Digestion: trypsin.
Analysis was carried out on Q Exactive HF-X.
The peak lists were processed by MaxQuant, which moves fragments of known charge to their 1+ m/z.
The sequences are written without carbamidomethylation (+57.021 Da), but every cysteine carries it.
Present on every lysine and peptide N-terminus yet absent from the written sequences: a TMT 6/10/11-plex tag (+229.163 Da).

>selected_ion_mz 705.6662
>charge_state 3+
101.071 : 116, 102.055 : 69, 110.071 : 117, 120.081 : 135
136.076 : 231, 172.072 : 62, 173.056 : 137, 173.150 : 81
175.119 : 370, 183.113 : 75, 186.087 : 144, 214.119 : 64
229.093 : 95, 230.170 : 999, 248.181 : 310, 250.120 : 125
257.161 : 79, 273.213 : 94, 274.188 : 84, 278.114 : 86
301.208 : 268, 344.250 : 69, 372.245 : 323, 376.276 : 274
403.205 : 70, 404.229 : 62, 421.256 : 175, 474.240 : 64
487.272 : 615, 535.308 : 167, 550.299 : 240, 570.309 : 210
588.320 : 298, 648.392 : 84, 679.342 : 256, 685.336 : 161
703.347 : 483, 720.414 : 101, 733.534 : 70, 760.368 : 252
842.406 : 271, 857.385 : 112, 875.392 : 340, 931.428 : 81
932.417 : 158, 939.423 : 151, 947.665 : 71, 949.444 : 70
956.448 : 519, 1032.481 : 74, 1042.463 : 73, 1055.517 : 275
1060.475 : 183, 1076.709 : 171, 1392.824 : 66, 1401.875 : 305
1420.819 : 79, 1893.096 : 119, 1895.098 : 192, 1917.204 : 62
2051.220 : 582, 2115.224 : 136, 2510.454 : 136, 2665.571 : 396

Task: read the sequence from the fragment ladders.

Precursor at m/z 705.6662 and 3+, hence neutral mass 2113.977 Da.

y ladder, starting at 19.018 for water plus a proton, read from the C-terminus:
y1 175.119: +156.101 = R
y2 274.188: +99.069 = V
y3 421.256: +147.068 = F
y4 550.299: +129.043 = E
y5 679.342: +129.043 = E
y6 842.406: +163.064 = Y
y7 956.448: +114.042 = N
y8 1055.517: +99.069 = V
What is left from the last y ion to MH+: 1059.47 = residues left unassigned

Take a proton (1.007) as the start and read the b series from the N-terminus:
b1 301.208: +300.201 = A with the terminal +229.16
b2 372.245: +71.037 = A
b3 487.272: +115.027 = D
b4 588.320: +101.048 = T
b5 703.347: +115.027 = D
b6 760.368: +57.021 = G
b7 875.392: +115.024 = D
b8 932.417: +57.025 = G
b9 1060.475: +128.058 = Q

The matching peptide is AADTDGDGQVNYEEFVR; 2113.976 Da is its calculated mass.

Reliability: firm, 99%
Peak assignments: 175.119 is y1, 274.188 is y2, 421.256 is y3, 550.299 is y4, 679.342 is y5, 842.406 is y6, 956.448 is y7, 1055.517 is y8, 301.208 is b1, 372.245 is b2, 487.272 is b3, 588.320 is b4, 703.347 is b5, 760.368 is b6, 875.392 is b7, 932.417 is b8, 1060.475 is b9, 257.161 is y2-NH3, 404.229 is y3-NH3, 939.423 is y7-NH3, 570.309 is b4-H2O, 685.336 is b5-H2O, 857.385 is b7-H2O, 1042.463 is b9-H2O, 273.213 is a1, 344.250 is a2, 1032.481 is a9, 173.056 is internal-DG, 186.087 is internal-GQ, 214.119 is internal-VN, 250.120 is internal-NY-CO, 278.114 is internal-NY, 101.071 is imm(Q), 102.055 is imm(E), 120.081 is imm(F), 136.076 is imm(Y), 230.170 is tag ion